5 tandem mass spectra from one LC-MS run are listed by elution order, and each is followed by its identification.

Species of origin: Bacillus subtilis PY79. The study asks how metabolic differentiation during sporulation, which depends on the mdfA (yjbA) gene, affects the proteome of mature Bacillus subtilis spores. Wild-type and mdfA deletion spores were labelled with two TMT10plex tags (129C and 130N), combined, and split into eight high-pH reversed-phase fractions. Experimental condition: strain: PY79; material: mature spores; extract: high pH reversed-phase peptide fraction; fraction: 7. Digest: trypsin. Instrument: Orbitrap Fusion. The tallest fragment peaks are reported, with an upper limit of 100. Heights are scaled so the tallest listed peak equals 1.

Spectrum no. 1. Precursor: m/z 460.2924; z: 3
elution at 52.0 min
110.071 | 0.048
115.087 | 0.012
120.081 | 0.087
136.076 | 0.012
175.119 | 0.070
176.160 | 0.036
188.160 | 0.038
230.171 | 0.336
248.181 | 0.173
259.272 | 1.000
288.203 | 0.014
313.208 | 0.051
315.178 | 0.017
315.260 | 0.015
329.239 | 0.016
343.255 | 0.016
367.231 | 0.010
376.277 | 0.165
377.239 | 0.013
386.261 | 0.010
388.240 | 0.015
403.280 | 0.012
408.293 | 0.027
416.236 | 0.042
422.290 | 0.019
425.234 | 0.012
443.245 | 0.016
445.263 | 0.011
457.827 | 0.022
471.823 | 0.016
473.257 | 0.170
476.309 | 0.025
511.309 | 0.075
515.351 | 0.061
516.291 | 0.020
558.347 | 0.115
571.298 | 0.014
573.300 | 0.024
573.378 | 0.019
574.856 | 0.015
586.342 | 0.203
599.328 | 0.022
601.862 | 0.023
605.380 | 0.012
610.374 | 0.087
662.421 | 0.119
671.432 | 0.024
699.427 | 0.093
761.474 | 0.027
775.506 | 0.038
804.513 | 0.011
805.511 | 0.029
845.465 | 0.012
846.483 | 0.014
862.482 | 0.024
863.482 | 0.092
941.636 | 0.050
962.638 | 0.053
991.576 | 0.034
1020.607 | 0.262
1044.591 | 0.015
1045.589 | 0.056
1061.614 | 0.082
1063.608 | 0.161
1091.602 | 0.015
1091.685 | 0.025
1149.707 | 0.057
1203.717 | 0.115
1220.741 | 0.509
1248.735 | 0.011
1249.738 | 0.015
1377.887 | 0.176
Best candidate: (+229.16)-GEGLLFRK(+229.16) selected as M+1
P(correct): 99%
Backbone bonds with an ion: 6 of 7 | Source protein: 4-hydroxy-3-methylbut-2-en-1-yl diphosphate synthase (flavodoxin) (ispG, P54482) | Observed mass: 1377.855 Da (M+1 peak)
Labelled peaks:
Imm-F	120.08
whole tag	230.17
y1+	376.28
a2+	388.24
b2+	416.24
a3+	445.26
b3+	473.26
y2-NH3+	515.35
a4+	558.35
b4+	586.34
y3-NH3+	662.42
a5+	671.43
b5+	699.43
y4-NH3+	775.51
y6+	962.64
y7+	1091.69

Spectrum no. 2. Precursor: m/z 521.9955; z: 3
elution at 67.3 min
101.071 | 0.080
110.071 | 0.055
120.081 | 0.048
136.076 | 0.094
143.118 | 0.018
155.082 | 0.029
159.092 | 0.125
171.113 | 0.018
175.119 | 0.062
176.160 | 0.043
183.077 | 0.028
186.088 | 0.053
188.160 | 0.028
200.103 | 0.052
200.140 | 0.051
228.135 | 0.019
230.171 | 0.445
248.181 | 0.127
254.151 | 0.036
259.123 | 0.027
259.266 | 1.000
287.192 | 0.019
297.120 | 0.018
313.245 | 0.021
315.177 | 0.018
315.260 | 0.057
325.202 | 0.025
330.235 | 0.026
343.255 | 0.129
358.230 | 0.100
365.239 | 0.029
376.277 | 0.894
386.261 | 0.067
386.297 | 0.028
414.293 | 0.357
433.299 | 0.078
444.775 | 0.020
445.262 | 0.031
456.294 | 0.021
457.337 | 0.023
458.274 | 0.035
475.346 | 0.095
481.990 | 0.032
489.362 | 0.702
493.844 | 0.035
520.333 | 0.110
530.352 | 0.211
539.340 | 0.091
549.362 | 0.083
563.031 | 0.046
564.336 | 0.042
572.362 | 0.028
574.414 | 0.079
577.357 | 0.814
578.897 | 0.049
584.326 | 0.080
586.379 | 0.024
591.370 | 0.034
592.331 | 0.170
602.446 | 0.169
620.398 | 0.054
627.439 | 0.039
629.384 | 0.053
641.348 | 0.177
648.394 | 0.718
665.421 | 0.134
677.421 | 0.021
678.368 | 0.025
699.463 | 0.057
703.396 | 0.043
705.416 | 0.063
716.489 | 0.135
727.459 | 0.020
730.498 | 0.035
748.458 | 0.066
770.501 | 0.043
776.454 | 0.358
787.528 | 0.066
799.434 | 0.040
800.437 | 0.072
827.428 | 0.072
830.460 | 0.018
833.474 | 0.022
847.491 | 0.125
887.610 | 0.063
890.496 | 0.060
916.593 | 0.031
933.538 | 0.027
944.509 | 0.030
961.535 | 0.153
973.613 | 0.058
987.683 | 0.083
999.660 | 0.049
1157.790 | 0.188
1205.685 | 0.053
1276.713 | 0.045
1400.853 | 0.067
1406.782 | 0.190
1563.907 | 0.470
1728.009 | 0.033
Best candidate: (+229.16)-IAYAQANLLK(+229.16) selected as M+1
P(correct): 99%
Backbone bonds with an ion: 9 of 9 | Source protein: Uncharacterized protein YtxK (ytxK, P37876) | Observed mass: 1562.965 Da (M+1 peak)
Labelled peaks:
Imm-Q	101.07
Imm-Y	136.08
internal AN	186.09
internal AQ	200.10
internal NL-CO	200.14
internal NL	228.14
whole tag	230.17
a1+	315.26
b1+	343.26
y1+	376.28
a2+	386.30
b2+	414.29
y2+	489.36
a3+	549.36
b3+	577.36
y3+	602.45
a4+	620.40
b4+	648.39
y4-NH3+	699.46
y4+	716.49
a5+	748.46
y5-NH3+	770.50
b5+	776.45
y5+	787.53
b6-NH3+	830.46
b6+	847.49
a7+	933.54
b7-NH3+	944.51
b7+	961.54

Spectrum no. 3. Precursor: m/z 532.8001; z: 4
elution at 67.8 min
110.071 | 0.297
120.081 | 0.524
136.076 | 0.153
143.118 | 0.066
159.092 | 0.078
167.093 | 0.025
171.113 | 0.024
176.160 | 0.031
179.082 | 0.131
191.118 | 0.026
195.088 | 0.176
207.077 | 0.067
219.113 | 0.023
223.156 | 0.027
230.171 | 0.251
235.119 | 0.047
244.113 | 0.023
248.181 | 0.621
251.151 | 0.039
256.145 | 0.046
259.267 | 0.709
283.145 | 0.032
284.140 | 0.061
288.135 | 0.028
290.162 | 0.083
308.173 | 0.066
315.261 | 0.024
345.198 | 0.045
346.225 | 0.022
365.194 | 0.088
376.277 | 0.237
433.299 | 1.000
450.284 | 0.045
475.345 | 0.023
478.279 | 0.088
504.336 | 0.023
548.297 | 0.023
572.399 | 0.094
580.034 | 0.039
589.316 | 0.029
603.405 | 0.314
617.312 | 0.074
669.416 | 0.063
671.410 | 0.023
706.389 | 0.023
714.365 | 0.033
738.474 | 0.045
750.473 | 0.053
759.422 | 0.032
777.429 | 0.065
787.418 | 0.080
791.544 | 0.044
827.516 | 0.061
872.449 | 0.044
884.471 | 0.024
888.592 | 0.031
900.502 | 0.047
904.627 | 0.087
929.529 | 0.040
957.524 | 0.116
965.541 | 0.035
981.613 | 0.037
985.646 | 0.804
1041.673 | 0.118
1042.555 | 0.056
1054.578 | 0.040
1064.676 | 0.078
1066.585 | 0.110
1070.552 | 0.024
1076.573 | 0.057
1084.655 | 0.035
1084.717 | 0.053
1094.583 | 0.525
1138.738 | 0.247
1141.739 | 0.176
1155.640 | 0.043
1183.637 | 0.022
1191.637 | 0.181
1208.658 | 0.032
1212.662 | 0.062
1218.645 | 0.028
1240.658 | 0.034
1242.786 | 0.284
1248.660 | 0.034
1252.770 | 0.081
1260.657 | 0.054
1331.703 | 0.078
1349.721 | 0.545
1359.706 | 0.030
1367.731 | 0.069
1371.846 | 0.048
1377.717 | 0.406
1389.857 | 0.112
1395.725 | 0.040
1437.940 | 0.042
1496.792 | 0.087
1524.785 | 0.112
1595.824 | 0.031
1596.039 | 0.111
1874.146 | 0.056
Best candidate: (+229.16)-HGLGIGGSGEPWFAVGK(+229.16) selected as M+1
P(correct): 99%
Backbone bonds with an ion: 8 of 16 | Source protein: tRNA-specific 2-thiouridylase MnmA (mnmA, O35020) | Observed mass: 2127.171 Da (M+1 peak)
Labelled peaks:
Imm-H	110.07
Imm-F	120.08
Imm-W	159.09
whole tag	230.17
y1+	376.28
y2+	433.30
y4+	603.41
y5+	750.47
y14-NH3++	787.42
b9+	965.54
a10+	1066.59
b10-H2O+	1076.57
b10+	1094.58
b11+	1191.64
a12+	1349.72
b12-H2O+	1359.71
b12+	1377.72
a13+	1496.79
b13+	1524.79
b14+	1595.82

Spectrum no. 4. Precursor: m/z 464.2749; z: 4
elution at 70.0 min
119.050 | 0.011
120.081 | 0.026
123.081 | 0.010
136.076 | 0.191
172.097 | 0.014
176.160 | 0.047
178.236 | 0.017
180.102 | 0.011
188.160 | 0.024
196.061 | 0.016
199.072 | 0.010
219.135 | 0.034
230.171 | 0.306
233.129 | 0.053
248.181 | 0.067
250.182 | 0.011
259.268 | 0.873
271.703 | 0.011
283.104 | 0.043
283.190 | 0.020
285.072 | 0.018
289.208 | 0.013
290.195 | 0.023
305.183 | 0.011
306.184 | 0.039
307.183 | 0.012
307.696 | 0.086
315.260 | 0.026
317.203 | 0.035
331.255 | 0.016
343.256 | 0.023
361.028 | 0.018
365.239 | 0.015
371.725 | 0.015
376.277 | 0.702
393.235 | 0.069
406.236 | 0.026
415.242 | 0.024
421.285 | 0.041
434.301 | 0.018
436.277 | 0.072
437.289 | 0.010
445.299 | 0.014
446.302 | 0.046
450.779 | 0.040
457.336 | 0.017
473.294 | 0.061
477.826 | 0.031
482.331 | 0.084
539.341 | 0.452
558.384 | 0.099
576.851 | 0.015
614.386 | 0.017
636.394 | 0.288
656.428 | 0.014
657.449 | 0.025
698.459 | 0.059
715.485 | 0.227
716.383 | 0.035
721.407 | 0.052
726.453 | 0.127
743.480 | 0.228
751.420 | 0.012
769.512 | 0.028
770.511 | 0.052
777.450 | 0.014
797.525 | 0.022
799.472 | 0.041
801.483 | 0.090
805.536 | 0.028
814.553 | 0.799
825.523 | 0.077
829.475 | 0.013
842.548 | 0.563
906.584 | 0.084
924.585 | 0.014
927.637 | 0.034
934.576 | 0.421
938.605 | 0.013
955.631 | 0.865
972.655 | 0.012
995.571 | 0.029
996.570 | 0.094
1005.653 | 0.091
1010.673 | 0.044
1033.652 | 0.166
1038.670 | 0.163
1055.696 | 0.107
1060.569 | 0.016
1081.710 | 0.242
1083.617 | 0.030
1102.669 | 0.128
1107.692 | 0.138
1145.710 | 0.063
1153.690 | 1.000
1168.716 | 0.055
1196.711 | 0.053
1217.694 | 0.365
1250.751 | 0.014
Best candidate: (+229.16)-IRPFVLM(+15.99)DPYK(+229.16) selected as M+1
P(correct): 99%
Backbone bonds with an ion: 9 of 10 | Source protein: Inner spore coat protein H (cotH, Q45535) | Observed mass: 1853.070 Da (M+1 peak)
Labelled peaks:
Imm-F	120.08
Imm-Y	136.08
whole tag	230.17
b2++	250.18
b3-NH3++	290.20
a1+	315.26
b1+	343.26
y1+	376.28
b2-NH3+	482.33
y2+	539.34
y3+	636.39
a4+	715.49
b4-NH3+	726.45
b4+	743.48
y4+	751.42
a5+	814.55
b5-NH3+	825.52
b5+	842.55
a6+	927.64
b6-NH3+	938.61
b6+	955.63
b7-CH4SO+	1038.67
b7+	1102.67
b8+	1217.69
b9-CH4SO+	1250.75

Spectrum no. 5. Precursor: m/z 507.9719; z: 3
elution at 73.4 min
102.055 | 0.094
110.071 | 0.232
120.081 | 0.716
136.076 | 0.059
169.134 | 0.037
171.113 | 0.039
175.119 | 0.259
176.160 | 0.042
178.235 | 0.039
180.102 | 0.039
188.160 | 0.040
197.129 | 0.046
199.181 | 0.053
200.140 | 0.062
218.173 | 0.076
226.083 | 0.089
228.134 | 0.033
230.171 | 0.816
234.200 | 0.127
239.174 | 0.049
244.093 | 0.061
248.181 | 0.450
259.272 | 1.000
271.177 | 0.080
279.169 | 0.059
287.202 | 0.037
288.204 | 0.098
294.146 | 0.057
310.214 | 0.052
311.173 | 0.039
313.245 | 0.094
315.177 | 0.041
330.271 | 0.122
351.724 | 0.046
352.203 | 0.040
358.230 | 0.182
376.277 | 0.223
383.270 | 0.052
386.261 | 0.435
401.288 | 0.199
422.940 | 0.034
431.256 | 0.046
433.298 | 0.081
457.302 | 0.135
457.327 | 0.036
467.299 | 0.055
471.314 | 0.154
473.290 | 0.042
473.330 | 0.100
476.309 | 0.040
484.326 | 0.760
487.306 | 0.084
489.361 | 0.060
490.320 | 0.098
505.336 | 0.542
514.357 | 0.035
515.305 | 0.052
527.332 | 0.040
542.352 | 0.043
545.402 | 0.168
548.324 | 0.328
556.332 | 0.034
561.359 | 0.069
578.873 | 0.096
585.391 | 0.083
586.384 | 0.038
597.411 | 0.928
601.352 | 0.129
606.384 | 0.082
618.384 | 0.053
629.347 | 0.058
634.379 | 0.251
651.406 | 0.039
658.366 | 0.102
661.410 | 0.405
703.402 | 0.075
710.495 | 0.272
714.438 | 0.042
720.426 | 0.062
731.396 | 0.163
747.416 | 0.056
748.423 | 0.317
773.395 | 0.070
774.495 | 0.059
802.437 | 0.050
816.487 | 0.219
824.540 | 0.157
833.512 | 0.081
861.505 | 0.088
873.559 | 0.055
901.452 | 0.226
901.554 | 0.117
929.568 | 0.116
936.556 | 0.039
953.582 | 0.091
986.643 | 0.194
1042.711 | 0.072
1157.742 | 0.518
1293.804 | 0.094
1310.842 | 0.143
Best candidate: FK(+229.16)ENLLM(+15.99)LIR
P(correct): 99%
Precursor mass error: -0.8 ppm | Backbone bonds with an ion: 8 of 9 | Source protein: Surfactin synthase subunit 2 (srfAB, Q04747) | Observed mass: 1520.894 Da
Labelled peaks:
Imm-E	102.06
Imm-F	120.08
y1+	175.12
whole tag	230.17
y2-NH3+	271.18
y2+	288.20
y3+	401.29
b5++	431.26
y4-CH4SO+	484.33
b2+	505.34
y4+	548.32
y5-CH4SO+	597.41
internal K(+229.16)EN	601.35
a3+	606.38
b3+	634.38
y5+	661.41
y6-CH4SO+	710.50
internal K(+229.16)ENL	714.44
a4+	720.43
b4-NH3+	731.40
b4+	748.42
y6+	774.50
y7-CH4SO+	824.54
a5+	833.51
b5+	861.51
y8-CH4SO+	953.58
y9-CH4SO+	1310.84